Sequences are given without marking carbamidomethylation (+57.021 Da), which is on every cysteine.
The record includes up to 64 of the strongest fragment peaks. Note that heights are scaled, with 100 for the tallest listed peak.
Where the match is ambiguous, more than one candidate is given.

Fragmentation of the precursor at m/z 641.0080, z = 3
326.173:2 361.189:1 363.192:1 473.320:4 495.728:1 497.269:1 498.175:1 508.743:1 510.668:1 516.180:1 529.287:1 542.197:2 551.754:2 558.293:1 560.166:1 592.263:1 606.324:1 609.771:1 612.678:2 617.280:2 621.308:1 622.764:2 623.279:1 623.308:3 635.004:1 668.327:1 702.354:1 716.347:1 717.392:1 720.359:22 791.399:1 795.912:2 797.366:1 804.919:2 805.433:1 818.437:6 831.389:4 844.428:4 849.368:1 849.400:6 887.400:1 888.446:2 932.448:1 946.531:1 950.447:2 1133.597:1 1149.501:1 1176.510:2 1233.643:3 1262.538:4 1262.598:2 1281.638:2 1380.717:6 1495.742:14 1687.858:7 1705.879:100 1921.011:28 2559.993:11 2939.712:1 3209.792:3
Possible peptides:
1. SKPIDFTGEKTEDGLKR, almost certain, 99%
Calculated monoisotopic mass: 1919.9953 Da | Cleavages seen: 9 of 16 | Order not fixed by the main ion series: S1-K2, T7-E9, E12-D13, G14-R17
Fragment annotation:
m/z 473.32: y4
m/z 717.39: y6
m/z 818.44: y7
m/z 946.53: y8
m/z 1233.64: y11
m/z 1380.72: y12
m/z 1495.74: y13
m/z 804.92: y14 2+
m/z 1705.88: y15
m/z 529.29: y9-H2O 2+
m/z 558.29: y10-NH3 2+
m/z 795.91: y14-H2O 2+
m/z 1687.86: y15-H2O
m/z 844.43: y15-H2O 2+
m/z 716.35: b13-NH3 2+
m/z 635.00: prec-H2O 3+
m/z 1921.01: prec
m/z 326.17: int PID

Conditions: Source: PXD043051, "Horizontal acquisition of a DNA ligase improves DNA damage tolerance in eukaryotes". This sample is of Adineta vaga origin. Recorded for this sample: material: whole animal soluble protein extract. Cleavage enzyme: trypsin. Note that the instrument was timsTOF Pro.